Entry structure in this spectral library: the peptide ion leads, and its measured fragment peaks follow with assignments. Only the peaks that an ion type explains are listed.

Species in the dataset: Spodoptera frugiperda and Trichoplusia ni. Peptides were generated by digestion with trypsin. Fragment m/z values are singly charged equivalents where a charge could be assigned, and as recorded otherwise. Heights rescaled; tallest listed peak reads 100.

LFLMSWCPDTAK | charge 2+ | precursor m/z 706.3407
120.081 17 imm(F)
159.092 100 imm(W)
201.123 16 y2-NH3
217.138 6 int LM-CO
233.165 45 a2
245.134 3 int LM
261.160 51 b2
314.134 2 int PDT
319.200 7 y3
374.244 13 b3
513.272 2 y5-H2O
531.279 38 y5
634.288 23 y6
820.360 11 y7
889.397 2 y8-H2O
907.398 46 y8
1038.439 29 y9
1151.528 25 y10
Certainty: 99%

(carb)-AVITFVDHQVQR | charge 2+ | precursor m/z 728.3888
120.081 1 imm(F)
175.120 5 y1
186.124 6 a2
214.119 39 b2
215.141 1 int IT
221.129 1 int TF-CO
249.124 3 int TF
299.209 1 a3
303.178 3 y2
314.209 1 int VIT
327.202 12 b3
391.698 1 y6(2+)
402.247 3 y3
410.240 14 b4-H2O
428.252 6 b4
530.304 6 y4
557.310 4 b5-H2O
612.834 2 y10-H2O(2+)
667.364 37 y5
782.391 26 y6
881.459 34 y7
1011.514 2 y8-NH3
1028.531 49 y8
1111.565 2 y9-H2O
1112.553 3 y9-NH3
1129.577 100 y9
1242.661 39 y10
1341.733 5 y11
1455.773 22 precursor
Certainty: 90%